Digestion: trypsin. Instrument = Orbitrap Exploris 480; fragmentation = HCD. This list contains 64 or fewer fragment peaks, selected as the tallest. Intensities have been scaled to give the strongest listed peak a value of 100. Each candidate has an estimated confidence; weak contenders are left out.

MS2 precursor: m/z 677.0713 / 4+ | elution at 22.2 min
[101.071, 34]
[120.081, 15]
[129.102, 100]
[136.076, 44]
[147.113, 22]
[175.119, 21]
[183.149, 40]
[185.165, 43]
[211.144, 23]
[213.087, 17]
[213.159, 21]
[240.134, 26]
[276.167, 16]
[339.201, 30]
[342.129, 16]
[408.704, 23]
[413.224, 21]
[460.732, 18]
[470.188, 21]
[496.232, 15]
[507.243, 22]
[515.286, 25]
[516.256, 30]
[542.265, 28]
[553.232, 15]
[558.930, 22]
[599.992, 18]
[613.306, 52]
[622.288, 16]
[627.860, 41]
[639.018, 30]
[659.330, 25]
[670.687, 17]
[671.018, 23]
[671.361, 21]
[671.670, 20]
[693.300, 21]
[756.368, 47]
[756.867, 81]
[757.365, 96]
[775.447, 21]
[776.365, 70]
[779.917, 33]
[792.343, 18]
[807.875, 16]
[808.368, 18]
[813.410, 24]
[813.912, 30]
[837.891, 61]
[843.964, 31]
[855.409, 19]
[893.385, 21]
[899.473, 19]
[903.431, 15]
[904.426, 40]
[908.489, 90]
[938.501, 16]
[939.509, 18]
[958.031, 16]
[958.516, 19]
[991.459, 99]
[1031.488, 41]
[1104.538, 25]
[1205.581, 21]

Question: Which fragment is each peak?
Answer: 175.119 y1; 276.167 y2; 413.224 y3; 542.265 y4; 613.306 y5; 776.365 y6; 904.426 y7; 991.459 y8; 496.232 y8++; 1104.538 y9; 1205.581 y10; 837.891 y14++; 558.930 y14+++; 211.144 b2; 339.201 b3; 408.704 b7++; 903.431 b8; 1031.488 b9; 516.256 b9++; 622.288 b11++; 507.243 b9-H2O++; 183.149 a2; 342.129 internal PDE; 470.188 internal QPDE; 101.071 imm(Q); 136.076 imm(Y)

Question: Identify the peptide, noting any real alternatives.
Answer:
1) PLQPHNESQPDEQTLSQYAEHTR (confidence 99%)

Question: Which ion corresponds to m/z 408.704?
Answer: The identity of the m/z 408.704 peak is b7++: the first 7 residues (PLQPHNE), charge 2+.